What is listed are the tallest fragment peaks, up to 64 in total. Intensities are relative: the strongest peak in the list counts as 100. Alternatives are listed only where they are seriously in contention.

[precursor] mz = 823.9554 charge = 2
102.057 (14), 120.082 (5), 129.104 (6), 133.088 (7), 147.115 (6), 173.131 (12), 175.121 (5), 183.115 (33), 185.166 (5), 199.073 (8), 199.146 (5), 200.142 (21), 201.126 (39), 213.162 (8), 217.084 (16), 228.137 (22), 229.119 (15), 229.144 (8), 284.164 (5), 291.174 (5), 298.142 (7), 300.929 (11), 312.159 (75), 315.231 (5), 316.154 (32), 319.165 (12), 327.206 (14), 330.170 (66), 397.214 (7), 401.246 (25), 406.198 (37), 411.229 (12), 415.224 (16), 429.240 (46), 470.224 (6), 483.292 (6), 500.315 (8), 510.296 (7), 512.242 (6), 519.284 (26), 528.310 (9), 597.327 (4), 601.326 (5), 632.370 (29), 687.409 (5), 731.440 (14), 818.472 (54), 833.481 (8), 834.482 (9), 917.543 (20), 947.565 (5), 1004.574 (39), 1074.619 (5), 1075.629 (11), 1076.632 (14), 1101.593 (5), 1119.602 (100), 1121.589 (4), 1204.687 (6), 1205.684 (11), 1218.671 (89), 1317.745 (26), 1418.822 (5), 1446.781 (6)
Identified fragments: 147.115 y1, 319.165 y3, 406.198 y4, 519.284 y5, 632.370 y6, 731.440 y7, 818.472 y8, 917.543 y9, 1004.574 y10, 1119.602 y11, 1218.671 y12, 1317.745 y13, 1446.781 y14, 201.126 b2, 330.170 b3, 429.240 b4, 528.310 b5, 129.104 y1-H2O, 1101.593 y11-H2O, 601.326 y12-NH3(2+), 183.115 b2-H2O, 312.159 b3-H2O, 411.229 b4-H2O, 510.296 b5-H2O, 173.131 a2, 401.246 a4, 500.315 a5, 185.166 internal VL-CO, 199.073 internal SE-H2O, 199.146 internal VV, 213.162 internal VL, 217.084 internal SE, 229.119 internal EV, 298.142 internal SEV-H2O, 316.154 internal SEV, 415.224 internal SEVV, 102.057 imm(E)
Putative IDs:
#1 LSEVVDSVSVLLSGDK | 0.99
Chemical formula: C71H123N17O27
Calculated mass: 1645.8774 Da
Share of listed intensity explained: 81%
Observed mass: 1645.896 Da

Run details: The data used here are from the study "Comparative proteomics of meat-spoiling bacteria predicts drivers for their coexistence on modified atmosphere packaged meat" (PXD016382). The protease here was trypsin. Acquisition: HCD on Q Exactive HF-X.